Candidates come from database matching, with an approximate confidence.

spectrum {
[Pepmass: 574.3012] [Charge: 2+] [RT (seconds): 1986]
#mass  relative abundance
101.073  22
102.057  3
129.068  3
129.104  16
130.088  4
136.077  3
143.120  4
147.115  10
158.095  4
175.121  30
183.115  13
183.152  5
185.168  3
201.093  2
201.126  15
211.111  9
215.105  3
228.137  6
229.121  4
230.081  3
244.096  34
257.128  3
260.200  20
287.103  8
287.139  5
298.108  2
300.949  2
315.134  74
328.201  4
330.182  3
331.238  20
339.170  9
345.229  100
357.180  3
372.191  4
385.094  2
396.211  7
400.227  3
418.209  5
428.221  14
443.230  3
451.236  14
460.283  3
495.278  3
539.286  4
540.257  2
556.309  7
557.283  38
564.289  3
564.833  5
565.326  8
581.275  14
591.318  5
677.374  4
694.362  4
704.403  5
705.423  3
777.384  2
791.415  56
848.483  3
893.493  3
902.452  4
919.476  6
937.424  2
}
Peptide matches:
- EVQPIYNER (very high, 99%)
Elemental formula: C50H78N14O17 | Calculated mass: 1146.5669 Da | Mass error: +18.2 ppm | Bond coverage: 6 of 8 | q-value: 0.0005 | Stretches of unproven order: E1-V2, N7-E8
Peaks accounted for: imm Q 101.07 | a1 102.06 | imm Y 136.08 | y1-NH3 158.10 | y1 175.12 | a2 201.13 | b2-H2O 211.11 | b2 229.12 | y2-NH3 287.14 | b3-H2O 339.17 | b3 357.18 | y6++ 396.21 | y3 418.21 | y7-H2O++ 451.24 | y4 581.28 | y5 694.36 | y6 791.42 | y7-NH3 902.45 | y7 919.48

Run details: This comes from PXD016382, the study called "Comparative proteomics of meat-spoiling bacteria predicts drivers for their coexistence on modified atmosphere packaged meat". Conditions of this sample: material: bacterial cells; medium: meat simulation medium; time: exponential growth phase. The peptides result from digestion with trypsin. Data were collected with HCD fragmentation on Q Exactive HF-X.